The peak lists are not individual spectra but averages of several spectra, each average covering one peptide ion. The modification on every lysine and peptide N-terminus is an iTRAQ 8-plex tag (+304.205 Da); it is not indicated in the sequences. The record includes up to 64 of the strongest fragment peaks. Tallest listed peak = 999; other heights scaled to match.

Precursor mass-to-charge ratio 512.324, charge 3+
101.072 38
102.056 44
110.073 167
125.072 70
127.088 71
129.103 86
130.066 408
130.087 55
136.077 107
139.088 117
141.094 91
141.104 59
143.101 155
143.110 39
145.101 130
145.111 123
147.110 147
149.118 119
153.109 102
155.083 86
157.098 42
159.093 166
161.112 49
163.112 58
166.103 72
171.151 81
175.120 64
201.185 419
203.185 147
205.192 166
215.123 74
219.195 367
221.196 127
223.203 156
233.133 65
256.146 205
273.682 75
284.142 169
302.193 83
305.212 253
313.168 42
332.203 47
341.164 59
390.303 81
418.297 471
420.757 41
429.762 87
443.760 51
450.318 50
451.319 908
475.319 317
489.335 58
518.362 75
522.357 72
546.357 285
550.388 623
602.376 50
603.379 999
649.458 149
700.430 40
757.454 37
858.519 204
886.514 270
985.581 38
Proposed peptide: IGAGPWVVK - 0.99
Modifications: only the fixed ones
Molecular formula: C59[13C]14H119N17[15N]2O16
Theoretical neutral mass: 1533.9493 Da
Source protein: Succinate--CoA ligase [ADP-forming] subunit beta (sucC, P0A836)
Location: 38-46
Protein's organism: Escherichia coli
Stretches of unproven order: none
Fragment matches: 127.088 = int GP-CO | 155.083 = int GP | 159.093 = imm(W) | 256.146 = int PW-CO | 284.142 = int PW | 305.212 = tag ion | 341.164 = int GPW | 390.303 = a1 | 418.297 = b1 | 451.319 = y1 | 475.319 = b2 | 518.362 = a3 | 546.357 = b3 | 550.388 = y2 | 603.379 = b4 | 649.458 = y3 | 700.430 = b5 | 858.519 = a6 | 886.514 = b6 | 985.581 = b7

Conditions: The analysed material came from Escherichia coli. Fragment ions were generated by HCD.